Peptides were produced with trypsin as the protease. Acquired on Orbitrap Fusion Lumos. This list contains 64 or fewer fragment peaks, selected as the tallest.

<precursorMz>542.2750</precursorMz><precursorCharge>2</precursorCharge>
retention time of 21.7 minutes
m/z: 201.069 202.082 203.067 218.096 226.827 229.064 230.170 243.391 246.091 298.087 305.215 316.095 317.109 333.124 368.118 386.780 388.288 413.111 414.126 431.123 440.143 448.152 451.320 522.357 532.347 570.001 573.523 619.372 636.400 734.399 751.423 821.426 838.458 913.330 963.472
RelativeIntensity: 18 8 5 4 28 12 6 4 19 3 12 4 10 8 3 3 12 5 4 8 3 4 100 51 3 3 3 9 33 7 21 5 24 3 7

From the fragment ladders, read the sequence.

The precursor ion at m/z 542.2750 carries charge 2+, so its neutral mass is 1082.535 Da.

The y ladder begins at 19.018 (water plus a proton) and is read from the C-terminus:
y1 451.320: +432.302 = K(+304.21)
y2 522.357: +71.037 = A
y3 636.400: +114.043 = N
y4 751.423: +115.023 = D
y5 838.458: +87.035 = S
MH+ exceeds the last y ion by 245.08, corresponding to possibly M + N

b fragments, read from the N-terminus, starting with one proton (1.007):
b2 246.091: +245.084 = possibly M + N
b3 333.124: +87.033 = S
b4 448.152: +115.028 = D
Interval from the last b ion to the full peptide (MH+ less H2O): 617.38 = residues left unassigned

Combined: (245.084 Da)SDNAK[TMTpro]. These steps give only the mass of each gap.

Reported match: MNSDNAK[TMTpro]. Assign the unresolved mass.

MN accounts for the 245.084 gap (calc. 245.083).
Peptide mass: 1082.535 Da (calculated).

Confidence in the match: 99%
What each peak is: 202.082 int NS | 203.067 int SD | 218.096 a(2) | 229.064 b(2)-NH3 | 246.091 b(2) | 305.215 intact tag | 316.095 b(3)-NH3 | 317.109 int NSD | 333.124 b(3) | 431.123 b(4)-NH3 | 448.152 b(4) | 451.320 y(1) | 522.357 y(2) | 619.372 y(3)-NH3 | 636.400 y(3) | 734.399 y(4)-NH3 | 751.423 y(4) | 821.426 y(5)-NH3 | 838.458 y(5)